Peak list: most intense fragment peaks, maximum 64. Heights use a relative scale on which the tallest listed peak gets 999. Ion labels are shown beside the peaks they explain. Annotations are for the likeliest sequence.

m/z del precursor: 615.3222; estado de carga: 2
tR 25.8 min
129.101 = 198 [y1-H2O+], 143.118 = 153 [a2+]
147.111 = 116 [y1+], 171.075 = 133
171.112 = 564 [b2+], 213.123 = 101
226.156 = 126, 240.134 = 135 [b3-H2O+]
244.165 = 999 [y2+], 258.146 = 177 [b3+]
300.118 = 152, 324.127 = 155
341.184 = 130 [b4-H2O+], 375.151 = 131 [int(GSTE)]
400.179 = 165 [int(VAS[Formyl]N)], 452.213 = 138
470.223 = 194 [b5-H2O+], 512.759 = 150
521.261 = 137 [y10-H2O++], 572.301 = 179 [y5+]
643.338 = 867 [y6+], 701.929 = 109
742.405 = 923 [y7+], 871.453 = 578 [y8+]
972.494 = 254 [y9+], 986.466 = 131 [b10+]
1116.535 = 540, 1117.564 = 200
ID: LGSTEVAS[Formyl]NVPK (prob. 85%)
Modified residues: formylation on S8; Chemical formula: C52H88N14O20; Precursor error: -0.1 ppm; Explained intensity: 77%; Backbone bonds with an ion: 8 of 11; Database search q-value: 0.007; Protein: YTH domain-containing family protein 2 (YTHDF2, Q9Y5A9); Species: Homo sapiens

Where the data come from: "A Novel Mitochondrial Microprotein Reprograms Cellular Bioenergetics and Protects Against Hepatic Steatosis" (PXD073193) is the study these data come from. The sample was obtained from Homo sapiens. Sample conditions: extract: immunoprecipitate, in-gel tryptic digest. Digestion protease: trypsin. Tandem mass spectra were obtained on Orbitrap Exploris 480 by means of HCD fragmentation.